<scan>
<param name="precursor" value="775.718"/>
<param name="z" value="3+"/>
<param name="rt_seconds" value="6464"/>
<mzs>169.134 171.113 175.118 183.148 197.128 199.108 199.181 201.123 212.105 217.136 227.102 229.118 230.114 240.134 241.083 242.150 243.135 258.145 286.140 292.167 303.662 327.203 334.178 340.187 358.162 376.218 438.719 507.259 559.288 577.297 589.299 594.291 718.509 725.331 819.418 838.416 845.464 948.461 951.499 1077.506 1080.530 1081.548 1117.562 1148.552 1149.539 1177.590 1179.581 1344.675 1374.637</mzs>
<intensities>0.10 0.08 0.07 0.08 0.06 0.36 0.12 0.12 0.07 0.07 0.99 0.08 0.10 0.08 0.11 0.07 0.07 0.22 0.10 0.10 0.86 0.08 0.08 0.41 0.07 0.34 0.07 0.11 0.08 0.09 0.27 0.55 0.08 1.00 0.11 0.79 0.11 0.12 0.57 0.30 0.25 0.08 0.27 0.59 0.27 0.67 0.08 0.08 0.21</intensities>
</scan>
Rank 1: YKGIDLEEEAPEIIMSMTQK - very high, 99%
Formula: C101H165N23O35S2 | Matched intensity: 76% | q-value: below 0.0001 | Neutral mass: 2324.132 Da
Ions assigned:
171.113: internal-GI
199.108: internal-PE-CO
201.123: internal-ID-CO
227.102: internal-PE
229.118: internal-ID
230.114: internal-TQ
243.135: internal-LE
258.145: y(2)-NH3
286.140: internal-GID
292.167: b(2)
340.187: internal-PEI
358.162: internal-DLE
376.218: y(3)
507.259: y(4)
559.288: b(5)-H2O
577.297: b(5)
589.299: y(10)^2
594.291: y(5)
725.331: y(6)
819.418: b(7)
838.416: y(7)
948.461: b(8)
951.499: y(8)
1077.506: b(9)
1080.530: y(9)
1081.548: y(19)^2
1148.552: b(10)
1177.590: y(10)
1374.637: b(12)

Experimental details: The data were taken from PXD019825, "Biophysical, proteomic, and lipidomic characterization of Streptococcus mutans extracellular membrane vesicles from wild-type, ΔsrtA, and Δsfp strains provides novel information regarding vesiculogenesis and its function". Organism: Streptococcus mutans serotype C. Experimental condition: material: cytoplasmic membrane; medium: Terleckyj defined medium; genotype: wild type. enzyme=trypsin. The spectra were recorded on Q Exactive HF.